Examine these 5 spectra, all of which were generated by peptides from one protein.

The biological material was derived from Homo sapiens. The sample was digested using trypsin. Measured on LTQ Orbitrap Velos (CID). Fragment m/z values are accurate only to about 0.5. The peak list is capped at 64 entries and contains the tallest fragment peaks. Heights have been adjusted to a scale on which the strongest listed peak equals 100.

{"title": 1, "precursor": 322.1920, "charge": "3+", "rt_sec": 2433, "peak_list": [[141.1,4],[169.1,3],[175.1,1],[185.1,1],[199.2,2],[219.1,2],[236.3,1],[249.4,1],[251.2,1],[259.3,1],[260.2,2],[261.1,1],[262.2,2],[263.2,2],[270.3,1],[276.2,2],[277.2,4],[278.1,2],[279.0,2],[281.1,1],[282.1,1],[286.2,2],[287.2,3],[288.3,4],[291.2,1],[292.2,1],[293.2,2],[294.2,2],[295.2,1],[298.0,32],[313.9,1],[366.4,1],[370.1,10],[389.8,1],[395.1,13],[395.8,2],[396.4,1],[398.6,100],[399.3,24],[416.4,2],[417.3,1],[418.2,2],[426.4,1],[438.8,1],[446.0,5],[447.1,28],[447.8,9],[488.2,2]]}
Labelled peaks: 370.1: y6++ | 398.6: y7++ +G | 447.1: y8++ +P | 169.1: b2 +AP | 141.1: a2
Proposed peptides: {"APGLGAFR(+10.01)R(+10.01)": "99%"}

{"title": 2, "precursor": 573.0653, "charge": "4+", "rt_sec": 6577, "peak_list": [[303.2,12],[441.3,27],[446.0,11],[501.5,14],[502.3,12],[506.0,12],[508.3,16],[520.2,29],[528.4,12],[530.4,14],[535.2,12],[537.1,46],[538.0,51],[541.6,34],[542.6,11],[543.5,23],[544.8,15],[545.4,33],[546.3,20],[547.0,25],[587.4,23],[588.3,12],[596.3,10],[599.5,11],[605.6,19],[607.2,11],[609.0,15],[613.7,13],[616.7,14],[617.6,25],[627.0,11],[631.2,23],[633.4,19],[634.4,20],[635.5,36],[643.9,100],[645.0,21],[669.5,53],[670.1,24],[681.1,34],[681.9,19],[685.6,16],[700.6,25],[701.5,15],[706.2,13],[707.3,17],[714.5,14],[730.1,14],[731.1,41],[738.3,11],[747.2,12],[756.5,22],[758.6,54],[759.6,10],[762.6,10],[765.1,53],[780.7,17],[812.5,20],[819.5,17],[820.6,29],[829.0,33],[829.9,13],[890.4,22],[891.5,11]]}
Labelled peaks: 441.3: y3 +YPR(+6.02) | 643.9: y10++ | 765.1: y12++ +EI | 829.0: y13++ +Q | 520.2: b5 | 633.4: b6 +I | 890.4: b8 +QE | 609.0: b11++ +INV | 891.5: b8 iso1
Proposed peptides: {"K(+4.03)GGSWIQEINVAEK(+4.03)NWYPR(+6.02)": "99%"}

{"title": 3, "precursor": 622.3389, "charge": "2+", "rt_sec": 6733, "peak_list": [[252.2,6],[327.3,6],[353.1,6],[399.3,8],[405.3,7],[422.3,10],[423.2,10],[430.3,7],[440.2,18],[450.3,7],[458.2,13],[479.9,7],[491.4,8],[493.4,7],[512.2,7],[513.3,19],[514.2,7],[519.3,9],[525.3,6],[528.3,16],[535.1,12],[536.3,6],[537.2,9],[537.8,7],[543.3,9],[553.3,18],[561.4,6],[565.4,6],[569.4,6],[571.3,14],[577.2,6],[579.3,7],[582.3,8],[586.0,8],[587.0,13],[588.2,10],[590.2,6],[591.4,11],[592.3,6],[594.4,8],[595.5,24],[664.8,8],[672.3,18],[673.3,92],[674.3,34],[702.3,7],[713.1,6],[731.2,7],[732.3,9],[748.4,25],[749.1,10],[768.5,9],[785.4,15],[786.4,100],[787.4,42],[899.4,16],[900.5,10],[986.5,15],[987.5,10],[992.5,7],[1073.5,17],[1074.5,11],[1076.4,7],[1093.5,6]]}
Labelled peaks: 252.2: y2 +TK(+4.03) | 399.3: y3 +F | 513.3: y4 +N | 673.3: y5 +C(+57.02) | 786.4: y6 +L | 899.4: y7 +L | 450.3: y7++ | 986.5: y8 +S | 1073.5: y9 +S | 537.2: y9++ | 458.2: b5 | 571.3: b6 +L | 731.2: b7 +C(+57.02) | 992.5: b9 +NF | 1093.5: b10 +T | 440.2: b5-H2O | 553.3: b6-H2O | 1076.4: b10-NH3 | 430.3: a5 | 543.3: a6 | 514.2: y4 iso1 | 674.3: y5 iso1 | 787.4: y6 iso1 | 900.5: y7 iso1 | 987.5: y8 iso1 | 1074.5: y9 iso1
Proposed peptides: {"GLSSLLC(+57.02)NFTK(+4.03)": "99%"}

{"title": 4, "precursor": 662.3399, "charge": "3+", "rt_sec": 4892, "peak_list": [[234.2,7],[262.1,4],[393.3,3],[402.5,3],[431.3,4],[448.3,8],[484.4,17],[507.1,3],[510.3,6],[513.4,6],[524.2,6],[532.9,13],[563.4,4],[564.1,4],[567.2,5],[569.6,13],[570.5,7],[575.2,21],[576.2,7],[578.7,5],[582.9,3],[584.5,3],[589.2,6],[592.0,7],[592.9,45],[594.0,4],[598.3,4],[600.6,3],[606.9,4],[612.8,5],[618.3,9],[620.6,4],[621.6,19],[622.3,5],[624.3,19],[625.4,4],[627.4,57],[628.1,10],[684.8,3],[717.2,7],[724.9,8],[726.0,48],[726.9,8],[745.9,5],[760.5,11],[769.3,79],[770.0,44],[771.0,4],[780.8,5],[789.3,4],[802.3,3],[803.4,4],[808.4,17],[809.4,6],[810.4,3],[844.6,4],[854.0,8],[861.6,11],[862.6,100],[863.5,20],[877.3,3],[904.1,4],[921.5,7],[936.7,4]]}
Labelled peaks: 510.3: y4 | 624.3: y5 +N | 808.4: y7 +PS | 921.5: y8 +L | 592.9: y10++ +TR(+6.02) | 726.0: y12++ +HE | 484.4: y12+++ | 769.3: y13++ +S | 862.6: y14++ +W | 262.1: b2 +NF | 448.3: b3 +W | 532.9: b8++ | 760.5: y13-H2O++ | 234.2: a2 | 625.4: y5 iso1 | 809.4: y7 iso1
Proposed peptides: {"NFWSHETR(+6.02)LPSNTLDR(+6.02)": "99%"}

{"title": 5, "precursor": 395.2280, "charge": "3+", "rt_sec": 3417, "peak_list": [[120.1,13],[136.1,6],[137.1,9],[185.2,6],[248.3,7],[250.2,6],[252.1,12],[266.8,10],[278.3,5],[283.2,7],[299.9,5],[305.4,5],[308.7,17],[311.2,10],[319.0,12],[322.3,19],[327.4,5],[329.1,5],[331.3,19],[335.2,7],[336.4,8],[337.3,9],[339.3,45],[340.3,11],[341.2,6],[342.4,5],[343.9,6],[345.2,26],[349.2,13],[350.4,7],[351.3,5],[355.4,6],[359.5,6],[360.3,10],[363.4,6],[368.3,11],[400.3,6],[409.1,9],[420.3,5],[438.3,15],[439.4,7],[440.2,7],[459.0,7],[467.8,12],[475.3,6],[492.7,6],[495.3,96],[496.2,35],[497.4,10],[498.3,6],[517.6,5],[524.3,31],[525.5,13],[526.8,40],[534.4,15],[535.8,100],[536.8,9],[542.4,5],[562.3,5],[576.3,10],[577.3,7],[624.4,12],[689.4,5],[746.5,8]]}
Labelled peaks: 252.1: y2 +PK(+8.01) | 339.3: y3 +S | 438.3: y4 +V | 495.3: y5 +G | 248.3: y5++ | 624.4: y6 +E | 467.8: y8++ +YF | 535.8: y9++ +K(+8.01) | 250.2: b2 +IK(+8.01) | 689.4: b5 +YFE | 345.2: b5++ | 746.5: b6 +G | 137.1: y1-H2O | 420.3: y4-H2O | 526.8: y9-H2O++ | 542.4: b4-H2O | 336.4: b5-H2O++ | 120.1: Imm-F | 136.1: Imm-Y | 496.2: y5 iso1
Proposed peptides: {"IK(+8.01)YFEGVSPK(+8.01)": "99%"}

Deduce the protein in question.
DNA-dependent protein kinase catalytic subunit (PRKDC, P78527).